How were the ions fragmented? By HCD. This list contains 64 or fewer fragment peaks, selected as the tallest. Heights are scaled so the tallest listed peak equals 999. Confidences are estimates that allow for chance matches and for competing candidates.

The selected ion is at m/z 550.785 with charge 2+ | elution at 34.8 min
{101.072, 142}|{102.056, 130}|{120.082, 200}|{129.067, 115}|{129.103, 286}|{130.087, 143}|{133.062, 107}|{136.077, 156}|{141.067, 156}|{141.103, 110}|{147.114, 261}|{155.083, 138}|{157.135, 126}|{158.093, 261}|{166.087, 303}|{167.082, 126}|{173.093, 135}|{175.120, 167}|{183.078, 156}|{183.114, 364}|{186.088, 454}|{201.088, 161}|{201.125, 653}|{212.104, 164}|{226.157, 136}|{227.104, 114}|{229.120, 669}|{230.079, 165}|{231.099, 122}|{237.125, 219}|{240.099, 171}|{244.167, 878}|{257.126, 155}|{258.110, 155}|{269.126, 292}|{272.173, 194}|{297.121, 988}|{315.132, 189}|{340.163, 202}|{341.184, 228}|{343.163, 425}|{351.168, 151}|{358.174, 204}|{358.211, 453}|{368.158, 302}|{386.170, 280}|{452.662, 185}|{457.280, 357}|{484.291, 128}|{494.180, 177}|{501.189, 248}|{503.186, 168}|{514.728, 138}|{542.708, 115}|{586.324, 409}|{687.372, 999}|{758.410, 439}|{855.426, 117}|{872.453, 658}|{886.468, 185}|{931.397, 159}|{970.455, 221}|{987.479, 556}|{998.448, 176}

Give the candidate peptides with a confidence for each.
LDNATEVNPK (secure, 99%)

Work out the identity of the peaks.
imm. E at 102.056, y1-H2O at 129.103, y1-NH3 at 130.087, y1 at 147.114, internal AT-H2O at 155.083, internal NA-CO at 158.093, internal AT at 173.093, internal NA at 186.088, a2 at 201.125, internal NP at 212.104, y2-H2O at 226.157, b2 at 229.120, internal DN at 230.079, internal TE at 231.099, y2 at 244.167, y3-NH3 at 341.184, b3 at 343.163, y3 at 358.211, y4 at 457.280, y5 at 586.324, y6 at 687.372, y7 at 758.410, y8-NH3 at 855.426, y8 at 872.453, y9-NH3 at 970.455, y9 at 987.479

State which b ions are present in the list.
b2 and b3.